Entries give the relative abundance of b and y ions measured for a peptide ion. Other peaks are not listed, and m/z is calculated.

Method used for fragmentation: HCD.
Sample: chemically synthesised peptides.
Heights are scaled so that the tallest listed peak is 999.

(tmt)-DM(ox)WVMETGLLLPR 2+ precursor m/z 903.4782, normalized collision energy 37
175.119 : 240 (y1), 272.172 : 599 (y2)
345.197 : 999 (b1), 385.256 : 200 (y3)
492.233 : 150 (b2), 498.340 : 110 (y4)
611.424 : 50 (y5), 668.445 : 250 (y6)
678.312 : 140 (b3), 769.493 : 609 (y7)
777.380 : 230 (b4), 898.536 : 250 (y8)
908.421 : 120 (b5), 1029.576 : 629 (y9)
1037.463 : 70 (b6), 1128.645 : 460 (y10)
1138.511 : 30 (b7), 1195.532 : 210 (b8)
1308.617 : 130 (b9), 1314.724 : 380 (y11)
1421.701 : 50 (b10), 1461.759 : 20 (y12)

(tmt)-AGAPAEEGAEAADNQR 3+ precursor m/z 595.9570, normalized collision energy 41
175.119 : 200 (y1), 301.207 : 70 (b1)
303.178 : 60 (y2), 358.229 : 150 (b2)
417.220 : 410 (y3), 429.266 : 999 (b3)
526.319 : 100 (b4), 532.247 : 170 (y4)
597.356 : 689 (b5), 603.284 : 280 (y5)
674.322 : 330 (y6), 726.398 : 529 (b6)
803.364 : 190 (y7), 855.441 : 70 (b7)
874.401 : 70 (y8), 912.462 : 120 (b8)
931.423 : 140 (y9), 1060.465 : 30 (y10)
1112.542 : 10 (b10)

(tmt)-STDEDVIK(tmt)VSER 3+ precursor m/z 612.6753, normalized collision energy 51
175.119 : 639 (y1), 304.162 : 50 (y2)
317.202 : 180 (b1), 391.194 : 100 (y3)
418.250 : 90 (b2), 490.262 : 110 (y4)
530.340 : 40 (y7²⁺), 533.277 : 519 (b3)
662.319 : 150 (b4), 673.882 : 20 (b8²⁺)
777.346 : 999 (b5), 847.520 : 30 (y5)
876.415 : 150 (b6), 960.604 : 20 (y6)
989.499 : 40 (b7), 1059.672 : 20 (y7)

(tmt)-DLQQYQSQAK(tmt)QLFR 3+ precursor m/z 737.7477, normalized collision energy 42
175.119 : 90 (y1), 322.187 : 20 (y2)
345.197 : 999 (b1), 435.271 : 20 (y3)
458.281 : 440 (b2), 460.798 : 20 (y5²⁺)
496.316 : 40 (y6²⁺), 560.345 : 20 (y7²⁺)
563.330 : 20 (y4), 586.340 : 569 (b3)
603.861 : 40 (y8²⁺), 667.891 : 40 (y9²⁺)
714.398 : 509 (b4), 749.422 : 50 (y10²⁺)
813.452 : 30 (y11²⁺), 877.462 : 180 (b5)
920.588 : 30 (y5), 934.023 : 40 (y13²⁺)
991.625 : 60 (y6), 1005.520 : 80 (b6)
1019.062 : 40 (b13²⁺), 1092.552 : 40 (b7)
1119.684 : 30 (y7), 1206.716 : 90 (y8)
1220.611 : 20 (b8), 1291.648 : 10 (b9)
1334.774 : 60 (y9), 1497.838 : 40 (y10)
1625.896 : 20 (y11)

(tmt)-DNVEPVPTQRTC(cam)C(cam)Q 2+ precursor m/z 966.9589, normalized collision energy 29
147.076 : 20 (y1), 307.107 : 90 (y2)
345.197 : 519 (b1), 459.240 : 360 (b2)
467.138 : 30 (y3), 525.726 : 20 (y8²⁺)
558.308 : 430 (b3), 568.185 : 20 (y4)
683.370 : 90 (b10²⁺), 687.351 : 999 (b4)
724.286 : 40 (y5), 733.894 : 20 (b11²⁺)
784.404 : 140 (b5), 813.909 : 40 (b12²⁺)
883.472 : 480 (b6), 893.924 : 100 (b13²⁺)
953.393 : 20 (y7), 1050.446 : 360 (y8)
1081.573 : 20 (b8), 1149.514 : 20 (y9)
1209.631 : 20 (b9), 1246.567 : 480 (y10)
1375.609 : 120 (y11), 1474.678 : 30 (y12)
1588.721 : 90 (y13)

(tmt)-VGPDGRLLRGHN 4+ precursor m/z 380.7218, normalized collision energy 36
133.061 : 579 (y1), 270.120 : 40 (y2)
289.175 : 10 (y7³⁺), 308.182 : 420 (y8³⁺)
327.141 : 30 (y3), 329.239 : 589 (b1)
355.209 : 30 (y6²⁺), 378.876 : 20 (y10³⁺)
386.260 : 999 (b2), 398.582 : 110 (b9³⁺)
406.235 : 80 (b6²⁺), 417.589 : 50 (b10³⁺)
433.259 : 20 (y7²⁺), 461.770 : 110 (y8²⁺)
462.777 : 40 (b7²⁺), 463.276 : 80 (b11³⁺)
483.242 : 20 (y4), 483.313 : 10 (b3)
519.284 : 50 (y9²⁺), 567.810 : 10 (y10²⁺)
596.326 : 70 (y5), 598.340 : 589 (b4)
625.880 : 70 (b10²⁺), 694.410 : 10 (b11²⁺)
709.410 : 20 (y6)

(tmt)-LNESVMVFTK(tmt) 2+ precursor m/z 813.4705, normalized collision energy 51
343.254 : 669 (b1), 376.276 : 300 (y1)
457.297 : 559 (b2), 477.323 : 190 (y2)
586.340 : 849 (b3), 624.392 : 110 (y3)
673.372 : 999 (b4), 723.460 : 20 (y4)
772.440 : 320 (b5), 854.501 : 10 (y5)
903.481 : 110 (b6), 1002.549 : 10 (b7)

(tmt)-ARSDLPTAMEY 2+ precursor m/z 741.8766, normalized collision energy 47
182.081 : 274 (y1), 301.207 : 137 (b1)
386.729 : 157 (b5²⁺), 435.256 : 314 (b6²⁺)
457.308 : 98 (b2), 485.780 : 216 (b7²⁺)
521.298 : 39 (b8²⁺), 544.340 : 98 (b3)
659.367 : 999 (b4), 772.451 : 157 (b5)
970.552 : 98 (b7), 1041.589 : 39 (b8)

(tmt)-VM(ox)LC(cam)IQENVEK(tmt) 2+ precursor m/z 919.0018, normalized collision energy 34
329.239 : 742 (b1), 376.276 : 999 (y1)
476.274 : 228 (b2), 505.318 : 514 (y2)
589.358 : 114 (b3), 604.387 : 171 (y3)
718.430 : 371 (y4), 749.389 : 200 (b4)
847.472 : 257 (y5), 862.473 : 86 (b5)
975.531 : 285 (y6), 990.531 : 57 (b6)
1088.615 : 171 (y7), 1119.574 : 57 (b7)
1233.617 : 29 (b8), 1248.646 : 171 (y8)
1332.685 : 29 (b9), 1361.730 : 86 (y9)

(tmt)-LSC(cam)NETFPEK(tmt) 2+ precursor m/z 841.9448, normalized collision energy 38
343.254 : 330 (b1), 376.276 : 450 (y1)
430.286 : 140 (b2), 505.318 : 50 (y2)
590.317 : 80 (b3), 602.371 : 999 (y3)
704.360 : 150 (b4), 749.440 : 200 (y4)
833.402 : 350 (b5), 850.487 : 130 (y5)
934.450 : 300 (b6), 979.530 : 40 (y6)
1081.519 : 200 (b7), 1093.573 : 40 (y7)
1253.603 : 30 (y8), 1307.614 : 40 (b9)
1340.635 : 50 (y9)

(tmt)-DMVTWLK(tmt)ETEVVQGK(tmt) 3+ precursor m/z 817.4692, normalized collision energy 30
345.197 : 799 (b1), 376.276 : 699 (y1)
433.297 : 629 (y2), 476.238 : 430 (b2)
561.356 : 829 (y3), 575.306 : 400 (b3)
660.424 : 609 (y4), 666.891 : 599 (b7²⁺)
676.354 : 210 (b4), 731.412 : 470 (b8²⁺)
738.445 : 350 (y9²⁺), 759.493 : 440 (y5)
781.936 : 380 (b9²⁺), 794.987 : 180 (y10²⁺)
846.458 : 999 (b10²⁺), 888.027 : 220 (y11²⁺)
888.535 : 280 (y6), 895.992 : 649 (b11²⁺)
938.551 : 260 (y12²⁺), 945.526 : 320 (b12²⁺)
975.517 : 300 (b6), 989.583 : 310 (y7)
1009.555 : 230 (b13²⁺), 1053.605 : 270 (y14²⁺)
1118.625 : 260 (y8)

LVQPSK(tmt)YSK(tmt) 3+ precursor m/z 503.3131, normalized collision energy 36
213.160 : 90 (b2), 341.218 : 30 (b3)
376.276 : 90 (y1), 463.308 : 130 (y2)
492.318 : 60 (y4²⁺), 535.834 : 140 (y5²⁺)
584.361 : 999 (y6²⁺), 626.371 : 100 (y3)
648.390 : 100 (y7²⁺)